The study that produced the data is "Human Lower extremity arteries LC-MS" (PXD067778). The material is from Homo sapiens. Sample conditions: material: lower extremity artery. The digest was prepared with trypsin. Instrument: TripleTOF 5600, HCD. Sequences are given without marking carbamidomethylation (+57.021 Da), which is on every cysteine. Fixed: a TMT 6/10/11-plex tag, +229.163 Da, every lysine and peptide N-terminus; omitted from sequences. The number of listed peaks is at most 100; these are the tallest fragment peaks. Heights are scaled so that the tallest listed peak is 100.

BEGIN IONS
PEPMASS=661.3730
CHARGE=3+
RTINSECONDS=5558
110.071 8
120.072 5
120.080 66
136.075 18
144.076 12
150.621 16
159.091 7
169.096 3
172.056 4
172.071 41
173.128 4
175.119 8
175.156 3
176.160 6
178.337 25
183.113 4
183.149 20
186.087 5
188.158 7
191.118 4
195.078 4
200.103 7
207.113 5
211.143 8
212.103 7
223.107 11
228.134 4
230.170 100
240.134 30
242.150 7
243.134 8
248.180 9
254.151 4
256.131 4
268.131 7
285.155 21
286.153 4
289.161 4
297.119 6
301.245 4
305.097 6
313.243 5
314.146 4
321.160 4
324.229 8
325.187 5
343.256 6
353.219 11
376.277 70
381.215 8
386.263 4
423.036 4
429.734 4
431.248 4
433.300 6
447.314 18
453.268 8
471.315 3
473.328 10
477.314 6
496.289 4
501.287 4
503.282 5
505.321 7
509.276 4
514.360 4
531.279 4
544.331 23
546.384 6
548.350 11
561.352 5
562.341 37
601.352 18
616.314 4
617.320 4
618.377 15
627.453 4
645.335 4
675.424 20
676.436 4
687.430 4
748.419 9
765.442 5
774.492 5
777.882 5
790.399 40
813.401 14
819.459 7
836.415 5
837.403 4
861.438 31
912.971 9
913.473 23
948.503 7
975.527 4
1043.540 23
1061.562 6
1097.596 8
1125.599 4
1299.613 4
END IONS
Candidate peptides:
1. SNLMDAISFVLGEK [99%]
Modified residues: only the fixed ones
Calculated mass: 1981.0960 Da
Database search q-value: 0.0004
Source protein: Structural maintenance of chromosomes protein 1A (SMC1A, Q14683)
Protein positions: 39-52
Residues whose order the peaks leave open: S1-N2, M4-D5, I7-S8
Interpreted peaks:
120.080 immonium F
230.170 intact tag
376.277 y1
431.248 b2
496.289 y7-NH3²⁺
505.321 y2
544.331 b3
561.352 y8²⁺
562.341 y3
675.424 y4
774.492 y5
790.399 b5
861.438 b6
1043.540 b8-H2O
1061.562 b8